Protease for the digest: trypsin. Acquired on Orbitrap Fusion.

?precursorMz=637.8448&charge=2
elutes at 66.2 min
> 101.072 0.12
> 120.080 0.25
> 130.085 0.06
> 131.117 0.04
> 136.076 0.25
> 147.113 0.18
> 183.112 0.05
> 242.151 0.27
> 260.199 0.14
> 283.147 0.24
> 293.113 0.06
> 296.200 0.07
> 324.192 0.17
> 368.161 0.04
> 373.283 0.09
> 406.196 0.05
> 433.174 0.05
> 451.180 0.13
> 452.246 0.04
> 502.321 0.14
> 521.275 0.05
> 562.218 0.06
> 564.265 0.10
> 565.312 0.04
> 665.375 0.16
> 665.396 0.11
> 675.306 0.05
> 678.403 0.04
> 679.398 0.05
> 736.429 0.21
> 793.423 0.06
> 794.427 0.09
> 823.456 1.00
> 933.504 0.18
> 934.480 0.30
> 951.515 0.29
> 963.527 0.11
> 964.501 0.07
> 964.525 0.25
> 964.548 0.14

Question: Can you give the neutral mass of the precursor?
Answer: 1273.675 Da, found by subtracting 1.00728 from the m/z and multiplying the difference by 2.

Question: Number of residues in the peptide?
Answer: A total of 11 residues.

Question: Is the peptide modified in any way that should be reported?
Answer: Yes, it carries cyclisation to pyroglutamate on the N-terminus.

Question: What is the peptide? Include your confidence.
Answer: [Gln->pyro-Glu]-QVIQSAYEIIK [very strong, 99%]

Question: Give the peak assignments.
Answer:
  147.113 y1
  260.199 y2
  373.283 y3
  502.321 y4
  665.396 y5
  736.429 y6
  823.456 y7
  951.515 y8
  324.192 b3
  452.246 b4
  130.085 y1-NH3
  933.504 y8-H2O
  934.480 y8-NH3
  521.275 b5-H2O
  183.112 a2
  296.200 a3
  242.151 int. IQ
  293.113 int. YE
  406.196 int. YEI
  101.072 Imm-Q
  136.076 Imm-Y
Probably co-isolated: FYGLDLYGGLR/2 at m/z 637.33, with b3 368.161, y5 565.312, y7 793.423, y9 963.527